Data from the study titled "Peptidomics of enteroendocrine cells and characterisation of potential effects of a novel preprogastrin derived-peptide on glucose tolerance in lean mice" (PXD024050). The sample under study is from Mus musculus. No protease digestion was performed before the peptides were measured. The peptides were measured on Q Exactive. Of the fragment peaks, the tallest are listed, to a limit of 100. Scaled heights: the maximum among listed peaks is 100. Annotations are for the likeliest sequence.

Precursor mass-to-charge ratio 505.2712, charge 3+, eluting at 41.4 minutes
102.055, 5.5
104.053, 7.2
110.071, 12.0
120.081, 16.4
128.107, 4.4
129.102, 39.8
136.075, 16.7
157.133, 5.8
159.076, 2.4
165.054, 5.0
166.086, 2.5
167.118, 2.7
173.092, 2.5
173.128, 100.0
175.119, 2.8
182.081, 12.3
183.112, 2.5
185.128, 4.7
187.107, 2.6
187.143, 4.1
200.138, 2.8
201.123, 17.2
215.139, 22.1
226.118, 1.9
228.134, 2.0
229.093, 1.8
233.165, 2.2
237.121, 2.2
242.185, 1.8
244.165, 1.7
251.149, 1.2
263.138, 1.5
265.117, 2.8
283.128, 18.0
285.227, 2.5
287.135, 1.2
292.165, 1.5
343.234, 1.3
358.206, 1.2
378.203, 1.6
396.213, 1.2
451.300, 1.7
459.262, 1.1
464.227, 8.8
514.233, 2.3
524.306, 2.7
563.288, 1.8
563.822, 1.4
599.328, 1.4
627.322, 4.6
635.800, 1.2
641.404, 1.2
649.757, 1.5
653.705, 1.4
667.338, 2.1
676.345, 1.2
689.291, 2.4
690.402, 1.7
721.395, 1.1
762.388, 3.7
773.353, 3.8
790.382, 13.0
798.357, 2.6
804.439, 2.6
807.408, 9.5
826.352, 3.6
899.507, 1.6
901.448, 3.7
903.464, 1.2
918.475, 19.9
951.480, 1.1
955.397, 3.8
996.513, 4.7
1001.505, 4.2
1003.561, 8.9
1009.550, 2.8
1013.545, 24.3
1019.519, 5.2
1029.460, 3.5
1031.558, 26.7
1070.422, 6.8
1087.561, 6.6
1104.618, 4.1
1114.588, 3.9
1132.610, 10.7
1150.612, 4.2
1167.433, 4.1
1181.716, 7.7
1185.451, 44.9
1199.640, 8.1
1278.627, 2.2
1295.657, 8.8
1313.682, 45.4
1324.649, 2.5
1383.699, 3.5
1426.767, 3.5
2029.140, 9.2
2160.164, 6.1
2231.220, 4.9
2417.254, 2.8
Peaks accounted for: 182.081 -> y1, 283.128 -> y2, 396.213 -> y3, 524.306 -> y4, 1199.640 -> y9, 1313.682 -> y10, 1426.767 -> y11, 201.123 -> b2, 265.117 -> y2-18, 378.203 -> y3-18, 183.112 -> b2-18, 173.128 -> a2, 343.234 -> internal KLT, 514.233 -> internal NNER, 102.055 -> imm(E), 136.075 -> imm(Y)
Putative peptide: SLNNERLYKLTY
Est. probability: 99%
Calculated monoisotopic mass: 1512.7936 Da | Share of listed intensity explained: 33% | Protein: Microsomal triglyceride transfer protein large subunit (Mttp, O08601) | Neutral mass: 1512.792 Da | Stretches of unproven order: N4-Y8